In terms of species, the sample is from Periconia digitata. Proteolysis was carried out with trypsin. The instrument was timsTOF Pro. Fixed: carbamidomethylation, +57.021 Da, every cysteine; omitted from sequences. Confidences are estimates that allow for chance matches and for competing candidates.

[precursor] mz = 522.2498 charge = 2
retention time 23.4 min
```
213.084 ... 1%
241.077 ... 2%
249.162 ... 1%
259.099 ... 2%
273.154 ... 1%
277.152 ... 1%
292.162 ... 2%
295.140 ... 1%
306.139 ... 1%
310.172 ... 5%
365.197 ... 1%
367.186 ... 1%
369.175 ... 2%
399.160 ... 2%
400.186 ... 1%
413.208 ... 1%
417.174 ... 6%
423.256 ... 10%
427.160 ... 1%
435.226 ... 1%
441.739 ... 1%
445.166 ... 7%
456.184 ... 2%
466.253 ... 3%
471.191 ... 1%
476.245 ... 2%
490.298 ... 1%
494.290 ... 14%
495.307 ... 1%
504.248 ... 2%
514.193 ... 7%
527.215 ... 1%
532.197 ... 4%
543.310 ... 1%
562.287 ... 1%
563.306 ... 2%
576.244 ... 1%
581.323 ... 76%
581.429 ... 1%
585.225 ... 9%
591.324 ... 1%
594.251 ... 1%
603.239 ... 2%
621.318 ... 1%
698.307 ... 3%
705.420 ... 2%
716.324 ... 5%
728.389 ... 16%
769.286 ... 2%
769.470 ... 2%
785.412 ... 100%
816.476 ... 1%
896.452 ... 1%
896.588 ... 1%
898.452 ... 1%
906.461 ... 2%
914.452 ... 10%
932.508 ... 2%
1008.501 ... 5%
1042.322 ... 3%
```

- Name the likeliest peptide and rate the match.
  EEGFSALYK
ID confidence: 99%
Could also be: none close

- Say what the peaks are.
  310.172 is y2 +YK; 423.256 is y3 +L; 494.290 is y4 +A; 581.323 is y5 +S; 728.389 is y6 +F; 785.412 is y7 +G; 914.452 is y8 +E; 292.162 is y2-H2O; 241.077 is b2-H2O; 445.166 is b4-H2O; 532.197 is b5-H2O; 603.239 is b6-H2O; 716.324 is b7-H2O; 277.152 is int(LY); 306.139 is int(FSA)